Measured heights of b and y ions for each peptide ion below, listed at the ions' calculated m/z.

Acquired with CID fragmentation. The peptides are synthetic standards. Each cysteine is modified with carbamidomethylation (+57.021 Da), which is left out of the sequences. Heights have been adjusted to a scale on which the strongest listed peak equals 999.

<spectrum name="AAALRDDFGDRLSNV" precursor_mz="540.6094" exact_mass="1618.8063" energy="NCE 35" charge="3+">
<mass>232.129 319.161 357.182 380.701 430.717 432.245 454.235 459.227 483.304 511.749 516.741 588.346 594.791 647.313 651.333 694.849 703.373 713.358 739.373 751.871 760.395 774.892 860.426</mass>
<height>20 10 20 10 50 30 30 40 20 30 40 10 50 30 100 230 70 30 370 999 60 20 10</height>
<assignment>"y2" "y3" "b7++" "y7++" "b8++" "y4" "y8++" "b9++" "b5" "y9++" "b10++" "y5" "b11++" "y11++" "b12++" "b13++" "y6" "b7" "y13++" "b14++" "y7" "y14++" "b8"</assignment>
</spectrum>

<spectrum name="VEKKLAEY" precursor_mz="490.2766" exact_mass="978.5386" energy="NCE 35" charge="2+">
<mass>182.081 229.118 243.158 299.700 311.124 335.218 357.213 376.221 382.161 399.740 440.742 598.392 623.340 669.429 751.435 798.472 880.477</mass>
<height>300 300 10 40 50 30 50 320 70 340 290 140 270 170 999 250 110</height>
<assignment>"y1" "b2" "b4++" "b5++" "y2" "b6++" "b3" "y6++" "y3" "b7++" "y7++" "b5" "y5" "b6" "y6" "b7" "y7"</assignment>
</spectrum>

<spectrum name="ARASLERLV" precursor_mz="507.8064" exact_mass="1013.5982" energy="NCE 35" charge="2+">
<mass>228.146 231.170 299.183 358.719 386.215 387.271 392.725 394.237 449.267 472.288 499.299 516.314 628.341 629.398 716.430 784.442 787.467 897.526</mass>
<height>40 30 10 20 20 120 210 10 529 60 999 30 120 60 80 100 210 120</height>
<assignment>"b2" "y2" "b3" "y6++" "b4" "y3" "b7++" "y7++" "b8++" "y8++" "b5" "y4" "b6" "y5" "y6" "b7" "y7" "b8"</assignment>
</spectrum>

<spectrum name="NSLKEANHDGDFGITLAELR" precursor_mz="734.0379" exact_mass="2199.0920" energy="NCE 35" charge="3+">
<mass>286.656 288.203 351.711 408.253 417.246 436.764 443.261 447.725 488.283 505.239 510.298 533.749 567.811 572.304 591.263 596.322 601.367 643.341 653.836 664.797 693.308 702.414 722.365 749.850 757.384 779.386 800.374 814.905 815.499 856.916 872.520 879.426 892.434 894.443 943.474 956.955 1000.016 1009.470 1013.497 1019.588 1043.532 1066.491 1134.615 1181.518 1191.637 1328.587 1385.608 1498.692</mass>
<height>10 110 10 10 120 10 90 30 370 30 30 30 30 50 200 30 280 50 90 300 410 999 110 719 30 40 350 60 190 380 350 200 130 50 20 70 30 40 60 80 20 20 10 50 20 10 20 20</height>
<assignment>"b5++" "y2" "y6++" "y7++" "y3" "y8++" "b4" "b8++" "y4" "b9++" "y9++" "b10++" "y10++" "b5" "b11++" "y11++" "y5" "b6" "y12++" "b12++" "b13++" "y6" "y13++" "b14++" "b7" "y14++" "b15++" "y15++" "y7" "b16++" "y8" "y16++" "b17++" "b8" "y17++" "b18++" "y18++" "b9" "b19++" "y9" "y19++" "b10" "y10" "b11" "y11" "b12" "b13" "b14"</assignment>
</spectrum>

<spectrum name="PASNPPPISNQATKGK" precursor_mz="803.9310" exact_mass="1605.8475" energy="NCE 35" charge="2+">
<mass>256.129 332.229 370.172 433.277 467.225 504.314 522.296 570.822 619.349 632.373 676.370 719.886 730.878 746.416 755.405 774.414 833.448 861.446 975.489 1043.584 1103.548 1140.637 1174.585 1237.690 1275.633 1351.733 1403.728 1438.765</mass>
<height>20 20 260 40 80 30 40 120 390 30 140 300 50 80 60 70 120 20 20 90 20 509 40 999 50 20 30 20</height>
<assignment>"b3" "y3" "b4" "y4" "b5" "y5" "y10++" "y11++" "y12++" "y6" "y13++" "y14++" "b15++" "y7" "y15++" "b8" "y8" "b9" "b10" "y10" "b11" "y11" "b12" "y12" "b13" "y13" "b14" "y14"</assignment>
</spectrum>

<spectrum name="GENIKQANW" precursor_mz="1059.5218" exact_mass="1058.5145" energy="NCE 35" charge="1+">
<mass>301.114 319.140 414.198 518.236 542.293 646.331 670.352 741.389 759.415 855.432 873.458</mass>
<height>50 10 310 70 150 559 949 969 170 999 350</height>
<assignment>"b3" "y2" "b4" "y4" "b5" "y5" "b6" "b7" "y6" "b8" "y7"</assignment>
</spectrum>

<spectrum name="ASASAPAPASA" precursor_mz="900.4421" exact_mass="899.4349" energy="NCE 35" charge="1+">
<mass>345.177 388.183 416.214 485.235 513.267 556.273 584.304 653.325 671.336 724.362 742.373 811.394 829.405</mass>
<height>220 20 30 50 999 380 170 60 140 220 110 829 490</height>
<assignment>"y4" "b5" "y5" "b6" "y6" "b7" "y7" "b8" "y8" "b9" "y9" "b10" "y10"</assignment>
</spectrum>

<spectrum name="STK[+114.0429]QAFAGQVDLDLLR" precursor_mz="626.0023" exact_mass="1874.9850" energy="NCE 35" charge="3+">
<mass>288.203 389.198 401.287 422.250 424.717 431.225 453.227 486.280 514.790 516.314 517.257 550.309 559.283 566.791 629.398 630.321 659.362 680.846 723.391 738.360 744.425 777.389 794.902 843.493 844.460 848.426 851.444 905.448 971.552 1028.573 1033.506 1099.611</mass>
<height>30 10 50 120 20 40 30 40 70 420 999 100 40 180 20 20 40 40 30 20 460 100 40 260 130 80 50 30 20 40 170 10</height>
<assignment>"y2" "b6++" "y3" "y7++" "b7++" "b3" "b8++" "y8++" "y9++" "y4" "b9++" "y10++" "b4" "b10++" "y5" "b5" "y12++" "b12++" "y13++" "b13++" "y6" "b6" "b14++" "y7" "y14++" "b7" "b15++" "b8" "y8" "y9" "b9" "y10"</assignment>
</spectrum>

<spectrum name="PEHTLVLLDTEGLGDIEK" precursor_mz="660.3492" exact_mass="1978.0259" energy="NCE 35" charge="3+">
<mass>227.103 276.155 289.650 337.690 339.184 364.162 389.239 395.727 430.722 452.269 465.209 481.245 504.266 509.782 538.759 560.306 561.288 578.293 595.301 624.827 651.843 653.338 674.372 677.362 701.377 709.880 731.393 738.391 757.919 790.446 795.904 808.443 852.446 860.436 876.973 903.530 916.967 941.494 961.484 1018.557 1076.511 1119.604 1189.595 1302.679 1305.668</mass>
<height>89 67 33 22 122 22 122 166 67 266 44 133 278 200 266 244 932 155 233 644 777 189 200 377 44 522 999 389 22 333 233 44 244 311 533 255 244 22 133 100 255 33 33 22 33</height>
<assignment>"b2" "y2" "b5++" "y6++" "b6++" "b3" "y3" "b7++" "y8++" "b8++" "b4" "y9++" "y4" "b9++" "y10++" "b10++" "y5" "b5" "y11++" "b11++" "y12++" "b12++" "y6" "b6" "y13++" "b13++" "y7" "b14++" "y14++" "b7" "b15++" "y15++" "b16++" "y8" "y16++" "b8" "b17++" "y17++" "y9" "b9" "y10" "b10" "y11" "y12" "b12"</assignment>
</spectrum>

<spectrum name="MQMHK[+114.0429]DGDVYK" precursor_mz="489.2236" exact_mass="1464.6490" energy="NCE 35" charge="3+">
<mass>147.113 260.106 264.607 310.176 385.675 391.147 409.245 443.189 469.733 471.700 524.271 528.206 529.213 538.262 578.747 581.293 603.782 660.279 667.812 696.320 938.458</mass>
<height>20 160 10 30 80 30 190 90 170 210 20 50 160 160 50 110 999 380 639 90 30</height>
<assignment>"y1" "b2" "b4++" "y2" "b5++" "b3" "y3" "b6++" "y7++" "b7++" "y4" "b4" "b8++" "y8++" "b9++" "y5" "y9++" "b10++" "y10++" "y6" "y7"</assignment>
</spectrum>